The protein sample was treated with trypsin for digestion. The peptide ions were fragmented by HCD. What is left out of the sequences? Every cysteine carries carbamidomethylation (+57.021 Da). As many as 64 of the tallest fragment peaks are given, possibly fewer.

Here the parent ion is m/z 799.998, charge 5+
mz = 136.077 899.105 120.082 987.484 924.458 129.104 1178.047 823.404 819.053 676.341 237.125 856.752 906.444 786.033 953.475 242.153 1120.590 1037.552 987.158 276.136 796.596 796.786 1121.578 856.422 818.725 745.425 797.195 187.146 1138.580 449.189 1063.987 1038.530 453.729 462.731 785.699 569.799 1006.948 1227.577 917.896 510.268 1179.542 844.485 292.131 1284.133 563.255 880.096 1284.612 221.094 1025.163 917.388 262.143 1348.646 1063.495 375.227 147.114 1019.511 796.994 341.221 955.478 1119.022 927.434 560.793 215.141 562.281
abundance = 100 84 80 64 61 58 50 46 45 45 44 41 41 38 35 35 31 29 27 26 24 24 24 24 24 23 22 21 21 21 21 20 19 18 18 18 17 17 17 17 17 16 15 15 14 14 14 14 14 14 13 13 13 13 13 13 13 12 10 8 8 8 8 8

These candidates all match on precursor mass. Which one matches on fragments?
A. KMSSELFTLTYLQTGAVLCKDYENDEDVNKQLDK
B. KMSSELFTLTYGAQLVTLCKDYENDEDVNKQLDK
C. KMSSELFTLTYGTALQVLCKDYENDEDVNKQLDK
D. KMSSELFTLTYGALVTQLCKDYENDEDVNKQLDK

Candidate D.

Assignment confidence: very strong
Assignments: {"120.082": "imm(F)", "129.104": "y1-H2O+", "136.077": "imm(Y)", "147.114": "y1+", "187.146": "int(TL-CO)", "215.141": "int(TL)", "221.094": "int(YG)", "242.153": "int(QL)", "262.143": "y2+", "292.131": "int(YGA)", "341.221": "int(GALV)", "375.227": "y3+", "453.729": "b8-H2O++", "462.731": "b8++", "510.268": "b9-H2O++", "560.793": "b10-H2O++", "563.255": "b5+", "569.799": "b10++", "676.341": "b6+", "745.425": "y6+", "785.699": "y19+++", "786.033": "y19+++ isotope", "796.596": "precursor-NH3^5", "818.725": "y20+++", "819.053": "y20+++ isotope", "823.404": "b7+", "844.485": "y7+", "856.422": "y21+++", "856.752": "y21+++ isotope", "880.096": "y22+++", "899.105": "y23+++", "906.444": "b8-H2O+", "924.458": "b8+", "953.475": "y24+++", "987.158": "y25+++", "1006.948": "y16++", "1019.511": "b9-H2O+", "1037.552": "b9+", "1063.495": "y17++", "1119.022": "y18-NH3++", "1120.590": "b10-H2O+", "1121.578": "b10-NH3+", "1138.580": "b10+", "1178.047": "y19++", "1227.577": "y20++", "1284.133": "y21++", "1284.612": "b11-NH3+"}